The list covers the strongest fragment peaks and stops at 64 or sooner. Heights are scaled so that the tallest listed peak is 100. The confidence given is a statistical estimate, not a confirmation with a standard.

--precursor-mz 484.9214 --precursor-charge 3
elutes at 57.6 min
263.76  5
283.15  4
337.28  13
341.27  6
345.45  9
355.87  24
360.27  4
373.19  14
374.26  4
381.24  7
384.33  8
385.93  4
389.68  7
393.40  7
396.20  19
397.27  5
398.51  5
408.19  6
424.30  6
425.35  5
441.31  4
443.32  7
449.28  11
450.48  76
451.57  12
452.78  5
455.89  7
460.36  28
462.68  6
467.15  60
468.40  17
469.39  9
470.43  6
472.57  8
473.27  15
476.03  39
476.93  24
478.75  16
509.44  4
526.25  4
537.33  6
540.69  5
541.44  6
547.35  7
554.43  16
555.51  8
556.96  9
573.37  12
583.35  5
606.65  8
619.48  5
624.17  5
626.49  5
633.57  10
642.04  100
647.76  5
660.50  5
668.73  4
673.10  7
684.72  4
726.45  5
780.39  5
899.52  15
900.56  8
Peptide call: GIAVNVPEWNPEK
Est. probability: 0.99
Modifications: none | Theoretical neutral mass: 1451.7409 Da | Mass error: +1.0 ppm
Identified fragments: 373.19 y(3), 337.28 y(5)^2, 899.52 y(7), 450.48 y(7)^2, 556.96 y(9)^2, 642.04 y(11)^2, 341.27 b(4), 554.43 b(6), 780.39 b(8), 374.26 y(3)+i, 555.51 b(6)+i, 900.56 y(7)+i

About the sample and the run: Enzyme: trypsin. Ion dissociation was performed by CID. Fragment masses are of low resolution, good to about 0.5 m/z.